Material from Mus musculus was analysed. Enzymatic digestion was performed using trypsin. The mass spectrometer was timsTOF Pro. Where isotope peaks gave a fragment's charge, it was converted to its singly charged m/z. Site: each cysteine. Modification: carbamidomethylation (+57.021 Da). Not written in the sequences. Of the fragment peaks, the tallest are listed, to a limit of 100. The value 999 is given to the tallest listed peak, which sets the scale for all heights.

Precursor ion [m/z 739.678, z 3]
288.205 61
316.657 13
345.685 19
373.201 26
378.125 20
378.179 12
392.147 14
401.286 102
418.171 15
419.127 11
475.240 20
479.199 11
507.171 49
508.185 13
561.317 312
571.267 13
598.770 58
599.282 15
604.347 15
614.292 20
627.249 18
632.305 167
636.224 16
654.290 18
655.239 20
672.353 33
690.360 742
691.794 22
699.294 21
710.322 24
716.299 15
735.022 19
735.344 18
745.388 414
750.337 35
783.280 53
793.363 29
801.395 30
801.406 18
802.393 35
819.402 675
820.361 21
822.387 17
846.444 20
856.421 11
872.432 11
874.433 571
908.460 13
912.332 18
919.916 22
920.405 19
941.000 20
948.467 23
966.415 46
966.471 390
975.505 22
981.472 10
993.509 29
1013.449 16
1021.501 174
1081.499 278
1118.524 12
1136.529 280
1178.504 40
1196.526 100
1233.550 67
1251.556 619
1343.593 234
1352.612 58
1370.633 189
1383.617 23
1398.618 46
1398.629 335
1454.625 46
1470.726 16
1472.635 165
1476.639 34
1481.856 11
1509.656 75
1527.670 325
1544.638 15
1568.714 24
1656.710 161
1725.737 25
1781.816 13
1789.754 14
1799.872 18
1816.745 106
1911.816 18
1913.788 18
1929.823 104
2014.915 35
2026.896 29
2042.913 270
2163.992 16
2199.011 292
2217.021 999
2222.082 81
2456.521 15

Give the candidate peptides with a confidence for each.
KECK[hydroxyisobutyryl]IEFDDFEECLLR, fairly high, 90%

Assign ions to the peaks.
{"y2": 288.205, "y3": 401.286, "y4": 561.317, "y5": 690.360, "y5(2+)": 345.685, "y6": 819.402, "y7": 966.471, "y8": 1081.499, "y9": 1196.526, "y9(2+)": 598.770, "y10": 1343.593, "y11": 1472.635, "y12(2+)": 793.363, "b3": 418.171, "b4": 632.305, "b4(2+)": 316.657, "b5": 745.388, "b5(2+)": 373.201, "b6": 874.433, "b7": 1021.501, "b8": 1136.529, "b9": 1251.556, "b10": 1398.629, "b11": 1527.670, "b12": 1656.710, "b13": 1816.745, "b14": 1929.823, "b15": 2042.913, "y5-18": 672.353, "y6-18": 801.395, "y7-18": 948.467, "y9-18": 1178.504, "y11-18": 1454.625, "b4-18": 614.292, "b6-18": 856.421, "b8-18": 1118.524, "b9-18": 1233.550, "b11-18": 1509.656, "b14-18": 1911.816, "b15-17(2+)": 1013.449, "a6": 846.444, "a7": 993.509, "a10": 1370.633, "a15": 2014.915, "precursor": 2217.021, "internal EFD": 392.147, "internal EFDD": 507.171}

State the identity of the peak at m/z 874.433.
Assignment for m/z 874.433: b6, i.e. the first 6 residues (KECKIE), charge 1+.

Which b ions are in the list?
b3, b4, b5, b6, b7, b8, b9, b10, b11, b12, b13, b14 and b15.